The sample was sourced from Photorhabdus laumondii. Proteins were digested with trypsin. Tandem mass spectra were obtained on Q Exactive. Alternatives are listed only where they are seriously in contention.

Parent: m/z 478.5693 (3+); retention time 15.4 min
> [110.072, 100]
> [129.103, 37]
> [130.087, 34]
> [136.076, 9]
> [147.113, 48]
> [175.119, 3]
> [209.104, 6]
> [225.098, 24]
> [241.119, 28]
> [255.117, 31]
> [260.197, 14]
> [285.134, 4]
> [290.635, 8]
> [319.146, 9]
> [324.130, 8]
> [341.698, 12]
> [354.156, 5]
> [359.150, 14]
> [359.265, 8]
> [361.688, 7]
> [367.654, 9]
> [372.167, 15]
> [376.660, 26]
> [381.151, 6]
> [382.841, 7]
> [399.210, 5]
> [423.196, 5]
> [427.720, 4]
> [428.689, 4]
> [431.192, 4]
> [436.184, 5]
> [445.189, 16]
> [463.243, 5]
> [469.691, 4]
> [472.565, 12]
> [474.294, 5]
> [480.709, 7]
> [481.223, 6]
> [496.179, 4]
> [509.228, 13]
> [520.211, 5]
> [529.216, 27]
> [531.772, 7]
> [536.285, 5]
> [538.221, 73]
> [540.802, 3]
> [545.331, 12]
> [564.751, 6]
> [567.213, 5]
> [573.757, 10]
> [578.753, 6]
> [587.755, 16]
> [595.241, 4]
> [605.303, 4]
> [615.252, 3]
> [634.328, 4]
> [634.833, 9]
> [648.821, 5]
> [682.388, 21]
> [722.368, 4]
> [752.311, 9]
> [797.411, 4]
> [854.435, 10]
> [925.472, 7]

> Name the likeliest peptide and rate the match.
HSFHAGN(+0.98)HADVLK 99%

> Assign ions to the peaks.
ion	m/z
y1	147.113
y2	260.197
y3	359.265
y4	474.294
y5	545.331
y6	682.388
y6²⁺	341.698
y7	797.411
y7²⁺	399.210
y8	854.435
y8²⁺	427.720
y9	925.472
y9²⁺	463.243
y10²⁺	531.772
y11²⁺	605.303
y12²⁺	648.821
b2	225.098
b3	372.167
b4	509.228
b4²⁺	255.117
b5²⁺	290.635
b6²⁺	319.146
b7	752.311
b7²⁺	376.660
b8²⁺	445.189
b9²⁺	480.709
b10²⁺	538.221
b11²⁺	587.755
y1-H2O	129.103
y1-NH3	130.087
b3-H2O	354.156
b7-H2O²⁺	367.654
b8-H2O²⁺	436.184
b10-H2O²⁺	529.216
b11-H2O²⁺	578.753
precursor-H2O³⁺	472.565
internal HA	209.104
internal FH	285.134
internal N(+0.98)HA	324.130
internal HAGN(+0.98)	381.151
internal HADV	423.196
imm H	110.072

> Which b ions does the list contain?
b2, b3, b4, b5, b6, b7, b8, b9, b10 and b11.